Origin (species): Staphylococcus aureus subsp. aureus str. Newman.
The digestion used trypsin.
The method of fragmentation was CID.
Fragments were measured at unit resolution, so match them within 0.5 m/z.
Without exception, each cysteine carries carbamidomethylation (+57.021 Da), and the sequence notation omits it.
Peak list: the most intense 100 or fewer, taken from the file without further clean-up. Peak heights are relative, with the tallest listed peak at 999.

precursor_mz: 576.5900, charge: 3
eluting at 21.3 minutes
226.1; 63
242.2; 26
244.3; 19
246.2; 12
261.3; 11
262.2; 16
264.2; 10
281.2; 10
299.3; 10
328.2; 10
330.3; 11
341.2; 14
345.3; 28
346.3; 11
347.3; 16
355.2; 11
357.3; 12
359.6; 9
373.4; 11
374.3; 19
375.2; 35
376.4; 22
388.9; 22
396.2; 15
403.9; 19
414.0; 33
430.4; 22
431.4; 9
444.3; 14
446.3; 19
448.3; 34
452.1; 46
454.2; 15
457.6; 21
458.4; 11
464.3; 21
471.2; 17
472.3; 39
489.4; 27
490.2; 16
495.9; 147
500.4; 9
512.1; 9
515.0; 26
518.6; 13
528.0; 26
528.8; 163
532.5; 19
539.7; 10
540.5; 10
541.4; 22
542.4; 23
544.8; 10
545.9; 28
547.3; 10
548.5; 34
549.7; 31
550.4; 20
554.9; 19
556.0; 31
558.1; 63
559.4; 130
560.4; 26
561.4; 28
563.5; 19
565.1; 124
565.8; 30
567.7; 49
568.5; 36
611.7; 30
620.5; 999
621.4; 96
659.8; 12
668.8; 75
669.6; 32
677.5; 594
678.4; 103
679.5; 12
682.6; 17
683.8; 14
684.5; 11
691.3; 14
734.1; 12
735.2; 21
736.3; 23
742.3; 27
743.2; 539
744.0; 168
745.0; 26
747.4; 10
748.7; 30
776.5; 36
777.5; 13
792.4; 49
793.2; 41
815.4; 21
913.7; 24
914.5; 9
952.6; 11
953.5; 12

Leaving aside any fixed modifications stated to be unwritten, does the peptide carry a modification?
Yes: a heavy SILAC label on R17.

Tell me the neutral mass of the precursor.
A neutral mass of 1726.748 Da follows from (m/z − 1.00728) × 3.

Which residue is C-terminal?
R, arginine.

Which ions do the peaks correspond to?
y2 242.2
y6 542.4
y8²⁺ 388.9
y10²⁺ 515.0
y12²⁺ 620.5
y13²⁺ 677.5
y14²⁺ 743.2
y14³⁺ 495.9
y15²⁺ 792.4
y15³⁺ 528.8
b4 375.2
b8 815.4
b3-H2O 226.1

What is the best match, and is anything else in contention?
GSVMNPNDHPHGGGEGR(+10) (99%)

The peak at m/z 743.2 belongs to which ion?
The signal at m/z 743.2 is annotated y14²⁺: the last 14 residues (MNPNDHPHGGGEGR), charge 2+.

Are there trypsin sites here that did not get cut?
It has none.

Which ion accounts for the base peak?
m/z 620.5 is y12²⁺: the last 12 residues (PNDHPHGGGEGR), charge 2+.

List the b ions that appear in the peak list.
b4 and b8.